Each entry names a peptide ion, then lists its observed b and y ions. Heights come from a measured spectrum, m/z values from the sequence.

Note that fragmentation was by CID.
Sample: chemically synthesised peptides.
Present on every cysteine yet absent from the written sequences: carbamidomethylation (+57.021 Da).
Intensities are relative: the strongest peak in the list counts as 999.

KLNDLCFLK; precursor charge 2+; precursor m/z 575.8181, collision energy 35
[
1022.534, 999 <y(8)>
909.450, 948 <y(7)>
567.296, 754 <y(4)>
680.380, 656 <y(5)>
1004.523, 435 <b(8)>
471.256, 349 <b(4)>
891.439, 286 <b(7)>
795.407, 199 <y(6)>
744.371, 130 <b(6)>
407.265, 107 <y(3)>
242.186, 67 <b(2)>
260.197, 67 <y(2)>
584.340, 52 <b(5)>
356.229, 26 <b(3)>
455.229, 19 <y(7)^2>
511.771, 14 <y(8)^2>
446.223, 13 <b(7)^2>
372.689, 12 <b(6)^2>
502.765, 8 <b(8)^2>
292.674, 3 <b(5)^2>
284.152, 2 <y(4)^2>
398.207, 1 <y(6)^2>
236.132, 1 <b(4)^2>
]

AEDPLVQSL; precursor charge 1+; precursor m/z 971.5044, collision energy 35
[
625.319, 999 <b(6)>
753.378, 971 <b(7)>
840.410, 497 <b(8)>
656.398, 400 <y(6)>
771.425, 138 <y(7)>
526.251, 96 <b(5)>
446.261, 38 <y(4)>
347.193, 30 <y(3)>
316.114, 11 <b(3)>
413.167, 6 <b(4)>
559.345, 2 <y(5)>
900.467, 1 <y(8)>
]

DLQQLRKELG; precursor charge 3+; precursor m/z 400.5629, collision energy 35
[
486.285, 999 <y(8)^2>
422.256, 182 <y(7)^2>
542.827, 68 <y(9)^2>
229.118, 63 <b(2)>
358.227, 54 <y(6)^2>
301.685, 23 <y(5)^2>
357.177, 21 <b(3)>
562.825, 11 <b(9)^2>
189.123, 6 <y(2)>
506.283, 6 <b(8)^2>
377.714, 4 <b(6)^2>
446.261, 4 <y(4)>
598.320, 3 <b(5)>
715.446, 2 <y(6)>
441.761, 2 <b(7)^2>
602.362, 1 <y(5)>
754.421, 1 <b(6)>
843.505, 1 <y(7)>
882.516, 1 <b(7)>
]

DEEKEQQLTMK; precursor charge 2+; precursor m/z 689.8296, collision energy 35
[
877.445, 999 <y(7)>
567.795, 850 <y(9)^2>
632.316, 616 <y(10)^2>
503.273, 442 <y(8)^2>
748.402, 411 <y(6)>
379.201, 281 <y(3)>
1005.540, 280 <y(8)>
492.285, 198 <y(4)>
620.344, 198 <y(5)>
631.257, 190 <b(5)>
1000.458, 144 <b(8)>
278.153, 134 <y(2)>
1232.546, 116 <b(10)>
1101.506, 113 <b(9)>
245.077, 103 <b(2)>
1134.582, 99 <y(9)>
374.119, 99 <b(3)>
887.374, 88 <b(7)>
759.316, 83 <b(6)>
551.257, 63 <b(9)^2>
502.214, 55 <b(4)>
380.161, 44 <b(6)^2>
616.777, 20 <b(10)^2>
444.191, 17 <b(7)^2>
500.733, 14 <b(8)^2>
439.226, 11 <y(7)^2>
310.675, 4 <y(5)^2>
316.132, 1 <b(5)^2>
]

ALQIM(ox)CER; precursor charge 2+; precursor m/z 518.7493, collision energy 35
[
426.689, 999 <y(6)^2>
724.312, 807 <y(5)>
611.228, 486 <y(4)>
852.370, 377 <y(6)>
464.192, 280 <y(3)>
313.187, 269 <b(3)>
573.307, 109 <b(5)>
185.128, 107 <b(2)>
483.231, 95 <y(7)^2>
426.271, 80 <b(4)>
862.380, 80 <b(7)>
175.119, 55 <y(1)>
304.162, 48 <y(2)>
306.117, 41 <y(4)^2>
733.337, 24 <b(6)>
965.454, 1 <y(7)>
]